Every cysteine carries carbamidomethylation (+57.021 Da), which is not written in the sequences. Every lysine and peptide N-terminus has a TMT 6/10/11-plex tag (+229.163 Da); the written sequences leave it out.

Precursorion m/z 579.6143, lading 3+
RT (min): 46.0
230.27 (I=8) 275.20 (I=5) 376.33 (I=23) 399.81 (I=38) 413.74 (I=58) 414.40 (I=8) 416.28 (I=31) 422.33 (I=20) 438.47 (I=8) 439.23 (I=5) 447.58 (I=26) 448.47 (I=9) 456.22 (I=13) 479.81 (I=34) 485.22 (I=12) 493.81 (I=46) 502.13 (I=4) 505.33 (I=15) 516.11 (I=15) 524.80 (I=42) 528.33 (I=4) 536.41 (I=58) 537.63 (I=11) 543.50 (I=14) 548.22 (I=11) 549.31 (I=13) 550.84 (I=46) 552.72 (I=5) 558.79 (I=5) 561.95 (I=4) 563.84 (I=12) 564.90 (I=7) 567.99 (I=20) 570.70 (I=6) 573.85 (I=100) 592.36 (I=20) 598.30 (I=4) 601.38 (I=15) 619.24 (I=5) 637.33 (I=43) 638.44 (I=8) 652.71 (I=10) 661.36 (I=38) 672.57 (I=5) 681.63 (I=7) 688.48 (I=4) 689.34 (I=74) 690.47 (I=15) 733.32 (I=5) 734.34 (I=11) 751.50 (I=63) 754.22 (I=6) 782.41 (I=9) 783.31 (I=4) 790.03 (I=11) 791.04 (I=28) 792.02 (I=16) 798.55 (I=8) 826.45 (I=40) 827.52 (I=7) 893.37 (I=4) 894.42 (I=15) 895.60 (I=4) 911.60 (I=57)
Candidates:
#1 ADCIHCNTCK (high)
Mass error: +0.1 ppm | Intensity explained: 67% | Backbone bonds with an ion: 8 of 9 | Protein match: 4Fe4S ferredoxin (PAPYR_13544, A0ABQ8UHQ7) | Location: 42-51 | Protein's organism: Paratrimastix pyriformis | Measured neutral mass: 1735.821 Da | Order taken from the database: C3-I4
Ions assigned:
ion	m/z
y1	376.33
b5^2	413.74
b2	416.28
y5^2	456.22
y9^3	479.81
b6^2	493.81
y6^2	524.80
y2	536.41
a3	548.22
b7^2	550.84
parent-18^3	573.85
b8-18^2	592.36
b8^2	601.38
y3	637.33
y3 isotope	638.44
y8^2	661.36
b4	689.34
b4 isotope	690.47
y4-17	734.34
y4	751.50
b5	826.45
b5 isotope	827.52
y5	911.60

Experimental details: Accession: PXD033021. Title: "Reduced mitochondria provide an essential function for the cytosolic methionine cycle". The biological source of the sample is Paratrimastix pyriformis. Recorded for this sample: material: cells; tmt channels: differential centrifugation subcellular fractions (LOPIT). Digestion was done with trypsin. The peptide ions were fragmented by CID; the mass spectrometer was Orbitrap Fusion. Fragments were measured at unit resolution, so match them within 0.5 m/z.